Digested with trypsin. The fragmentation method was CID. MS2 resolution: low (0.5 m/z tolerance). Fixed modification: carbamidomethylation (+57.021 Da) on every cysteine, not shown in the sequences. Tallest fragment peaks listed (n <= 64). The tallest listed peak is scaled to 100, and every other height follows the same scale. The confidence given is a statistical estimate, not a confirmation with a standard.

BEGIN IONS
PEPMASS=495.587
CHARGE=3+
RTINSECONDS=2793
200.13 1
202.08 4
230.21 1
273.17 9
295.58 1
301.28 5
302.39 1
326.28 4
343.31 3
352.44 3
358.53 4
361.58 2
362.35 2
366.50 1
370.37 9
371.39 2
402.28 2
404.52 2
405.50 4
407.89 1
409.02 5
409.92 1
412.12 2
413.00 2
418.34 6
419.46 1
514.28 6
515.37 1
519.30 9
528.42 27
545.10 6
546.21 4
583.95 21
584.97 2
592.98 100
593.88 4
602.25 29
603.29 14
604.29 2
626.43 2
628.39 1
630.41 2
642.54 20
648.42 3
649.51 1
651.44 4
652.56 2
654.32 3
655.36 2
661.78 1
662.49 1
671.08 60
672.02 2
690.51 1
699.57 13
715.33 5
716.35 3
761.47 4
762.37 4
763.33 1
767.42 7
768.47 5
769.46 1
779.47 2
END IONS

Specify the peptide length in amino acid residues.
14 residues in total.

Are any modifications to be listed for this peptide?
No.

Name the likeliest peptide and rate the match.
- SGGVEYIQHPQAAK (99%)

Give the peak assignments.
514.28 y5
651.44 y6
528.42 y9++
592.98 y10++
642.54 y11++
671.08 y12++
699.57 y13++
202.08 b3
301.28 b4
583.95 y10-H2O++
273.17 a4
515.37 y5 iso1
652.56 y6 iso1

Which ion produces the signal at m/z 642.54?
The peak at m/z 642.54 comes from y11++, that is, the last 11 residues (VEYIQHPQAAK), charge 2+.

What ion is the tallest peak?
Assignment for m/z 592.98: y10++, i.e. the last 10 residues (EYIQHPQAAK), charge 2+.